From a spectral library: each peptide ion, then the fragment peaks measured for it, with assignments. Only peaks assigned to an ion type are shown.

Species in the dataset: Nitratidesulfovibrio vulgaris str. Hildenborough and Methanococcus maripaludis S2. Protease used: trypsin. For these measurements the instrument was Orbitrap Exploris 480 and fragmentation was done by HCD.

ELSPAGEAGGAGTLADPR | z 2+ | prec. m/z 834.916
- 141.102=2 int. PA-CO
- 169.098=3 int. PA
- 175.120=4 y1
- 185.092=2 int. SP
- 215.140=5 a2
- 225.124=2 b2-H2O
- 226.119=3 int. PAG
- 243.134=5 b2
- 256.130=3 int. SPA
- 272.173=100 y2
- 312.156=4 b3-H2O
- 330.168=3 b3
- 355.162=8 int. PAGE
- 387.200=2 y3
- 409.208=3 b4-H2O
- 426.200=5 int. PAGEA
- 458.236=2 y4
- 480.247=3 b5-H2O
- 537.271=2 b6-H2O
- 555.276=2 b6
- 666.313=2 b7-H2O
- 670.335=28 y15 2+
- 672.374=2 y6
- 684.321=3 b7
- 704.849=2 y16-H2O 2+
- 713.853=9 y16 2+
- 729.392=9 y7
- 737.346=2 b8-H2O
- 755.354=2 b8
- 800.427=4 y8
- 857.452=7 y9
- 914.473=23 y10
- 985.510=22 y11
- 1114.557=5 y12
- 1171.572=14 y13
- 1242.606=5 y14
- 1339.663=10 y15
- 1426.710=2 y16
Probability: 99%

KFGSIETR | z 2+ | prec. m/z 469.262
- 101.108=6 a1
- 120.081=5 F immonium
- 158.094=2 y1-NH3
- 175.120=4 y1
- 248.177=1 a2
- 258.162=3 b2-H2O
- 259.143=5 b2-NH3
- 276.168=23 b2
- 387.196=2 y3-H2O
- 388.181=1 y3-NH3
- 405.210=4 y3
- 460.254=5 precursor-H2O 2+
- 460.747=12 precursor-NH3 2+
- 518.296=4 y4
- 605.327=7 y5
- 644.344=2 b6-H2O
- 645.331=3 b6-NH3
- 662.349=89 b6
- 791.413=3 y7-H2O
- 792.398=2 y7-NH3
- 809.419=100 y7
Probability: 99%